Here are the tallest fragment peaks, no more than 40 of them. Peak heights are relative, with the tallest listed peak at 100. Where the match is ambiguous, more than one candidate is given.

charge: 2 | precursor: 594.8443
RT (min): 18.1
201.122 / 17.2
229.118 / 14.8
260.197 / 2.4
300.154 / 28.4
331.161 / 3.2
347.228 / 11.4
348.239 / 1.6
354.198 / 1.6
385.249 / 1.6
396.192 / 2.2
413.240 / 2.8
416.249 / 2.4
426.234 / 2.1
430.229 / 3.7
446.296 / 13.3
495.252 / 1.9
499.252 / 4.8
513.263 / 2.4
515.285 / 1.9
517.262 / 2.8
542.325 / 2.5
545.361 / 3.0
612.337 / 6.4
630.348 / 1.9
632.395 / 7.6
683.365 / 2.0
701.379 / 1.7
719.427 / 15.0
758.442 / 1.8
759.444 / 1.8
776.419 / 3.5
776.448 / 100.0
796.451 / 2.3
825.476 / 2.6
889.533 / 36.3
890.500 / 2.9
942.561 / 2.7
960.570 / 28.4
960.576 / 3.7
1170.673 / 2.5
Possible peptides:
#1 DIALGSSVVSIK [99%]
Elemental formula: C52H93N13O18
Calculated monoisotopic mass: 1187.6762 Da
Bond coverage: 9 of 11
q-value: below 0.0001
Protein: Dolichyl-phosphate-mannose--protein mannosyltransferase 2 (PMT2, P31382)
Position in protein: 341-352
Organism: Saccharomyces cerevisiae
Stretches of unproven order: D1-I2, I11-K12
Peak identities: 201.122 [a2+], 229.118 [b2+], 260.197 [y2+], 300.154 [b3+], 331.161 [GSSV internal], 347.228 [y3+], 413.240 [b4+], 446.296 [y4+], 545.361 [y5+], 632.395 [y6+], 719.427 [y7+], 758.442 [y8-H2O+], 776.448 [y8+], 889.533 [y9+], 942.561 [y10-H2O+], 960.570 [y10+]

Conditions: The sample originates from Saccharomyces cerevisiae. The sample: strain: BY4741; material: isolated vacuoles; genotype: wild type; time: stationary phase. Proteolytic enzyme: trypsin. Run on timsTOF Pro.